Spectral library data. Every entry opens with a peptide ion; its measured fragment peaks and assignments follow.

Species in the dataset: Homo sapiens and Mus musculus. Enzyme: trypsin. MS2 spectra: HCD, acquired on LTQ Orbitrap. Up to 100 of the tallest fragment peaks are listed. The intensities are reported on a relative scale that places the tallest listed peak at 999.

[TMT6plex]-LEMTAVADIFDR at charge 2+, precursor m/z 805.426
<175.119, 999> "y1"
<550.298, 975> "y4"
<230.170, 908> "tag ion"
<1060.553, 699> "b8"
<775.421, 640> "b5"
<472.297, 492> "b2"
<704.384, 329> "b4"
<343.254, 327> "b1"
<315.259, 284> "a1"
<874.490, 275> "b6"
<1455.724, 268>
<1452.715, 267>
<1267.596, 220> "y11"
<603.337, 212> "b3"
<1138.555, 210> "y10"
<1451.717, 167>
<120.081, 155> "imm. F"
<273.119, 155> "y2-NH3"
<1454.725, 152>
<420.188, 146> "y3-NH3"
<1007.514, 137> "y9"
<444.302, 133> "a2"
<158.092, 125> "y1-NH3"
<860.507, 125>
<632.396, 117>
<1380.679, 116>
<533.328, 112>
<1155.618, 109> "b9-H2O"
<906.466, 108> "y8"
<945.527, 107> "b7"
<112.076, 103>
<503.286, 97>
<178.349, 96>
<713.422, 94>
<686.374, 90> "b4-H2O"
<248.180, 87>
<757.410, 85> "b5-H2O"
<437.214, 83> "y3"
<1154.615, 79>
<736.361, 77> "y6"
<379.209, 77>
<159.091, 75>
<990.552, 74>
<812.461, 73>
<575.342, 73> "a3"
<747.426, 71> "a5"
<665.325, 70> "y5"
<290.146, 69> "y2"
<1435.717, 68>
<835.430, 67> "y7"
<989.550, 67>
<188.159, 67>
<1434.695, 66>
<226.118, 66>
<660.358, 65>
<286.139, 62> "int VAD"
<676.389, 60> "a4"
<186.153, 55>
<1437.705, 54>
<415.164, 54>
<434.260, 52>
<533.271, 52> "y4-NH3"
<685.427, 51>
<116.071, 51>
<263.102, 51> "int FD"
<376.276, 50>
<173.149, 48>
<1173.637, 47> "b9"
<233.164, 46>
<201.123, 45> "int DI-CO"
<227.102, 45>
<1249.585, 45> "y11-H2O"
<648.298, 45> "y5-NH3"
<176.159, 44>
<505.333, 43>
<731.396, 42>
<846.495, 42> "a6"
<112.087, 41> "imm. R-NH3"
<171.113, 40> "int AV"
<357.177, 40> "int AVAD"
<1232.569, 40>
<183.149, 39>
<300.155, 39> "int ADI"
<158.056, 38>
<344.127, 37>
<115.086, 37>
<229.118, 36> "int DI"
<272.160, 35> "int TAV"
<458.224, 33>
<343.690, 32>
<433.175, 31> "int EMTA"
<796.423, 31> "p-H2O++"
<437.748, 31>
<286.121, 29>
<255.108, 29>
<962.555, 28>
<297.156, 28>
<254.113, 28>
<212.103, 28>
<586.366, 27>
P(correct): 99%